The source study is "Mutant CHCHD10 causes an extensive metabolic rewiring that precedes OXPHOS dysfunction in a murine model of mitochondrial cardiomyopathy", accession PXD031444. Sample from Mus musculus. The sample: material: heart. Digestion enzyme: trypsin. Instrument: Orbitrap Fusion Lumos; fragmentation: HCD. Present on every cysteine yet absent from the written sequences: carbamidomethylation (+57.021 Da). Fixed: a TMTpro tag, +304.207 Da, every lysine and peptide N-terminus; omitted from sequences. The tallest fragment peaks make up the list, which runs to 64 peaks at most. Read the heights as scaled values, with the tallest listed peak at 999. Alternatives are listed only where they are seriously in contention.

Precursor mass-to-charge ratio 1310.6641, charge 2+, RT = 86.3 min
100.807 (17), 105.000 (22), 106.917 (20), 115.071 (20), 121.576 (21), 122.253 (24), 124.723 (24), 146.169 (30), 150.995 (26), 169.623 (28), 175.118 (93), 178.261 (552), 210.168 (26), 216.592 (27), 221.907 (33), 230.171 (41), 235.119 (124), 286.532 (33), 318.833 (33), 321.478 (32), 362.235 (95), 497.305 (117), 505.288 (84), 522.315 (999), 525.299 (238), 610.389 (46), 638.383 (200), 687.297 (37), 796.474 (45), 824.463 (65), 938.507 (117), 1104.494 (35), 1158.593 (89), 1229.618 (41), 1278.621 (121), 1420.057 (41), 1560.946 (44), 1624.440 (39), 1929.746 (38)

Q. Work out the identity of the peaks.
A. [(175.118, "y1 +R"), (522.315, "y4 +PHL"), (1278.621, "y10"), (362.235, "b1 +G"), (525.299, "b2 +Y"), (638.383, "b3 +I"), (824.463, "b4 +W"), (938.507, "b5 +N"), (1158.593, "b7 +YG"), (1229.618, "b8 +A"), (505.288, "y4-NH3"), (497.305, "a2"), (610.389, "a3"), (235.119, "int. PH")]

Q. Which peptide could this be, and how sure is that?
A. GYIWNYGALPQTWEDPHLR
Estimated probability: 0.99
Alternatives: -

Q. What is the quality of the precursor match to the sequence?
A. The calculated m/z is 1310.6670, so the error is -2.2 ppm.

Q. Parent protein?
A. Inorganic pyrophosphatase 2, mitochondrial (Ppa2, Q91VM9), residues 132 to 150.

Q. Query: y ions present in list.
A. y1, y4 and y10.

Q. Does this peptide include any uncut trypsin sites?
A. None present.